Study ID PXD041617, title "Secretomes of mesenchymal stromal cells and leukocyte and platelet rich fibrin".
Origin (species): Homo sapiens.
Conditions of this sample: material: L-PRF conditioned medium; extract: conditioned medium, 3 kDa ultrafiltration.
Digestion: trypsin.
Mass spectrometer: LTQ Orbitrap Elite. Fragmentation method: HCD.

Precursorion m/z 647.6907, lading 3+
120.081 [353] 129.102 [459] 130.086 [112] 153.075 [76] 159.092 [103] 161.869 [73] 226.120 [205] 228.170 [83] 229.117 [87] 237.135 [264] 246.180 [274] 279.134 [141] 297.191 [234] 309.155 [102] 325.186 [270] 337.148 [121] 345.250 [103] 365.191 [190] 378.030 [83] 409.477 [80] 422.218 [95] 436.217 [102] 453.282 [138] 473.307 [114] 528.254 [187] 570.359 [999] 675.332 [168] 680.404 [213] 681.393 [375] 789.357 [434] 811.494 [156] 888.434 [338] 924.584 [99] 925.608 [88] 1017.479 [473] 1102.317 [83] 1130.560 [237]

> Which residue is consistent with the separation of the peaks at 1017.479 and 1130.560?
Measured gap 113.081 versus residue mass 113.084: a match to leucine or isoleucine (L/I).

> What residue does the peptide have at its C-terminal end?
That is valine (V).

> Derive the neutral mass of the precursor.
Neutral mass: 1940.050 Da; formula: (m/z − 1.00728) × 3.

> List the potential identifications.
VHQYFNVELIQPGAVKV, probability 99%

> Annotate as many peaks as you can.
120.081 [immonium F], 226.120 [internal-QP], 228.170 [y2-18], 229.117 [internal-VE], 237.135 [b2], 246.180 [y2], 325.186 [internal-PGAV], 345.250 [y3], 365.191 [b3], 453.282 [internal-PGAVK], 473.307 [y5], 528.254 [b4], 570.359 [y6], 675.332 [b5], 681.393 [y7-17], 789.357 [b6], 811.494 [y8], 888.434 [b7], 924.584 [y9], 1017.479 [b8], 1130.560 [b9]

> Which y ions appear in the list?
y2, y3, y5, y6, y8 and y9.